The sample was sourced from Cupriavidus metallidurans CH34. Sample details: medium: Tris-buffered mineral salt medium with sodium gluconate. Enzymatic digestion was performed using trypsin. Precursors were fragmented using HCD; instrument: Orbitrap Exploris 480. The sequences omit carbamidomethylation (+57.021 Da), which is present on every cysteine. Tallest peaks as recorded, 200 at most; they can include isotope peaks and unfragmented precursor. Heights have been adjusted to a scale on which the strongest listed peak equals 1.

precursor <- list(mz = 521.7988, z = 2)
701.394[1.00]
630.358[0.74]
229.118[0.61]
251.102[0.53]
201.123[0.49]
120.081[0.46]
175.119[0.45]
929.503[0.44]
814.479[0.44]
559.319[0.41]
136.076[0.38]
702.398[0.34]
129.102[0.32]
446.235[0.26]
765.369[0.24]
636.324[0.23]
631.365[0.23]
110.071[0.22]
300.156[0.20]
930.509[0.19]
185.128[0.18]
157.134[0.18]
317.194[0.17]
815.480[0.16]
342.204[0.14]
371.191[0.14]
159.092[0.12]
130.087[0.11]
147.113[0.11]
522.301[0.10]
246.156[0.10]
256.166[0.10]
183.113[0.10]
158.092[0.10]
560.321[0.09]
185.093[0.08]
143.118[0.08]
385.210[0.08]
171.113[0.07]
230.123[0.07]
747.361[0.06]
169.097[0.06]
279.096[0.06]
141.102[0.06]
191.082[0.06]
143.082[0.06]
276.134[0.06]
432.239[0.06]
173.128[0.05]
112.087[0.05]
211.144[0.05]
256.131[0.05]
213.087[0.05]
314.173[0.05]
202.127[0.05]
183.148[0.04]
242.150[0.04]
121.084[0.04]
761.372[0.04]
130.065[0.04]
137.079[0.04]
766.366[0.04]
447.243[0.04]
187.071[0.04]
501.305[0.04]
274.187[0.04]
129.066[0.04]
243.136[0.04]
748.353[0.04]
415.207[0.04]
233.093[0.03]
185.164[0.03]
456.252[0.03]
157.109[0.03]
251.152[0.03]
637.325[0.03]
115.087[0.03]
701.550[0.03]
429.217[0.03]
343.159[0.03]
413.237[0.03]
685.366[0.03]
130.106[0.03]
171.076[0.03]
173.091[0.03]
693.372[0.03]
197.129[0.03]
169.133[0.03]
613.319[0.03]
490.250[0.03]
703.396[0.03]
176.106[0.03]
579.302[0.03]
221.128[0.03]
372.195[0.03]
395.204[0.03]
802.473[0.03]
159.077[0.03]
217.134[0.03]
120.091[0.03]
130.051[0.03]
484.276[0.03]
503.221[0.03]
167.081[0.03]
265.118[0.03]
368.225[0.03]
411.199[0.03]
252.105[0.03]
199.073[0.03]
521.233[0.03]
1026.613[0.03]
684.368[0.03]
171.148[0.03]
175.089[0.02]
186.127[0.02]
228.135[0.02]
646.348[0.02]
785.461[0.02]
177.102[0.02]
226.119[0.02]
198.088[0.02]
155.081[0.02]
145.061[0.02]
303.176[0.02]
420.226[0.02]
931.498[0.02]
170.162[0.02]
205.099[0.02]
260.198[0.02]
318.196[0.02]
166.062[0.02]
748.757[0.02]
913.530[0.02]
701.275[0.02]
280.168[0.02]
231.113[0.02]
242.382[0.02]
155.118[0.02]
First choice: IDIAAIEAAR [99%]
PTMs: none
Formula: C45H79N13O15
Calculated mass: 1041.5819 Da
Precursor error: +1.1 ppm
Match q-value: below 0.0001
Protein match: 3-demethylubiquinone-9 3-methyltransferase (Rmet_3848, Q1LGL0)
Organism: Cupriavidus metallidurans
Observed mass: 1041.583 Da
Stretches of unproven order: none
Peak labels: immonium R-NH3 at 112.087; int(AA-CO) at 115.087; int(AA) at 143.082; y1-H2O at 157.109; int(IA-CO) at 157.134; y1-NH3 at 158.092; y1 at 175.119; int(IA) at 185.128; a2 at 201.123; a2 M+1 at 202.127; b2 at 229.118; b2 M+1 at 230.123; y2 at 246.156; int(IAA) at 256.166; int(DIA) at 300.156; int(AIE) at 314.173; y3 at 317.194; y3 M+1 at 318.196; b3 at 342.204; int(DIAA) at 371.191; int(DIAA) M+1 at 372.195; int(AAIE) at 385.210; b4 at 413.237; y4 at 446.235; y9-H2O^2+ at 456.252; b5 at 484.276; y5 at 559.319; y5 M+1 at 560.321; y6 at 630.358; y6 M+1 at 631.365; y7-NH3 at 684.368; y7 at 701.394; y7 M+1 at 702.398; y7 M+2 at 703.396; y8 at 814.479; y8 M+1 at 815.480; y9 at 929.503; y9 M+1 at 930.509